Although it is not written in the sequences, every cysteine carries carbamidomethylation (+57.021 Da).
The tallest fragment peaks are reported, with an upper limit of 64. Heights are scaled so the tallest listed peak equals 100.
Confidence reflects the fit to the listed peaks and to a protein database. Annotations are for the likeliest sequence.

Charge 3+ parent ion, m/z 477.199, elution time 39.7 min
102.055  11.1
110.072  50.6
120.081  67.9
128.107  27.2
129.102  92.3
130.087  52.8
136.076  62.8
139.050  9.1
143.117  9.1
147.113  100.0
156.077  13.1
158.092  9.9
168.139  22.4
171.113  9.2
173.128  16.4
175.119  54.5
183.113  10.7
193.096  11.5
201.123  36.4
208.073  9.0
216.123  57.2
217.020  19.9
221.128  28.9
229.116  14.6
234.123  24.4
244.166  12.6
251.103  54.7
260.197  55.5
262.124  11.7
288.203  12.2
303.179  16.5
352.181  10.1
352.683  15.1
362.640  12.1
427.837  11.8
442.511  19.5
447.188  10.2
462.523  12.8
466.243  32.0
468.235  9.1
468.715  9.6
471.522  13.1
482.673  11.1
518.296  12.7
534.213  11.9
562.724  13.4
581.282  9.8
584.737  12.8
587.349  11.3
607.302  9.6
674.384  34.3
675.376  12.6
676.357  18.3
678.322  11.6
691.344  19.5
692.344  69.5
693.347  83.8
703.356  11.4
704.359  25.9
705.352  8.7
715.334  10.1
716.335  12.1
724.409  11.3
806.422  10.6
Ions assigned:
mz,ion
175.119,y1 +R
303.179,y3 +GA
466.243,y4 +Y
678.322,y6 +PD
534.213,y9^2 +D[Cation:Ca]VH
584.737,y10^2 +T
482.673,b8^2
158.092,y1-NH3
234.123,a2
471.522,p-NH3^3
110.072,H immonium
120.081,F immonium
136.076,Y immonium
Candidates:
1. NFTDVHPDYGAR and a calcium ion in place of two protons (+37.947 Da), position not fixed by the fragments (moderate, 75%)
Measured neutral mass: 1428.575 Da

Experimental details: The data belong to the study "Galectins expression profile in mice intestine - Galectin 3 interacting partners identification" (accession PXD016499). Biological source: Mus musculus. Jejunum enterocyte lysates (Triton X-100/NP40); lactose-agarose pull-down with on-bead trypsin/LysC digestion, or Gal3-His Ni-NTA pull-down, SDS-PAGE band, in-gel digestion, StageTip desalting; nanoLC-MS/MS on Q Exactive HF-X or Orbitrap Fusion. Conditions of this sample: strain: C57BL/6; material: jejunum enterocytes. Digestion: trypsin. Fragmentation: HCD.